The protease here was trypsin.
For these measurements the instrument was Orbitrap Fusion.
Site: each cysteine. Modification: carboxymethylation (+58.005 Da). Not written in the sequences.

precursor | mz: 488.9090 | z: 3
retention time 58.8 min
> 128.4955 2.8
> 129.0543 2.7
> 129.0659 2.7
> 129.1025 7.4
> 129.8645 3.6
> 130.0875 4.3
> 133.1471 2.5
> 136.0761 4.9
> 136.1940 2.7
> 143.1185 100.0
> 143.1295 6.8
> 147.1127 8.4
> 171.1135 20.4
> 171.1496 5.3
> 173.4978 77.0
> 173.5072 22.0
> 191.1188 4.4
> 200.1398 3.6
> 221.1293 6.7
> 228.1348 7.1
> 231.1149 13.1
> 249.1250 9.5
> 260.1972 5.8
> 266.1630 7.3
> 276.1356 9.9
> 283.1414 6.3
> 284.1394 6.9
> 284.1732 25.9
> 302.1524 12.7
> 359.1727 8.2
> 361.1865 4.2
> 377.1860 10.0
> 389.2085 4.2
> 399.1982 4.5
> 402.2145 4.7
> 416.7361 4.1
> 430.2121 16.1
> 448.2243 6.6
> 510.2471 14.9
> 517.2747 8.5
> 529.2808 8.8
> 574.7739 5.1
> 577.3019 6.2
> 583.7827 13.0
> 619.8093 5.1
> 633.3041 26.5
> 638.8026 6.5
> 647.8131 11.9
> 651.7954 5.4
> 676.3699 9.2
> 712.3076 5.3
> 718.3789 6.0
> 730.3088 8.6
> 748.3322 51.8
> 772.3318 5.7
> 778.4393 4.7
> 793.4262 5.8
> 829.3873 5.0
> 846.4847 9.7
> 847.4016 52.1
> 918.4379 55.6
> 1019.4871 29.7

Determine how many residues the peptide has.
Number of residues: 14.

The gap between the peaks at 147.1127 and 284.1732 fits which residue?
The gap amounts to 137.0605; the matching residue is histidine (H) at residue mass 137.0589.

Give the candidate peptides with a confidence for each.
AVGAFTAVDSFDHK
Estimated confidence: 99%

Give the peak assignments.
129.0659 is GA internal; 129.1025 is y1-H2O; 130.0875 is y1-NH3; 143.1185 is a2; 147.1127 is y1; 171.1135 is b2; 200.1398 is a3; 221.1293 is FT-CO internal; 228.1348 is b3; 231.1149 is FT-H2O internal; 249.1250 is FT internal; 266.1630 is y2-H2O; 276.1356 is GAF internal; 284.1732 is y2; 377.1860 is GAFT internal; 399.1982 is y3; 510.2471 is y9^2+; 529.2808 is b6-H2O; 574.7739 is y10-H2O^2+; 583.7827 is y10^2+; 633.3041 is y5; 638.8026 is y12-H2O^2+; 647.8131 is y12^2+; 748.3322 is y6; 829.3873 is y7-H2O; 847.4016 is y7; 918.4379 is y8; 1019.4871 is y9

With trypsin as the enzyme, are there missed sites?
None present.

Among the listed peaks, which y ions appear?
y1, y2, y3, y5, y6, y7, y8, y9, y10 and y12.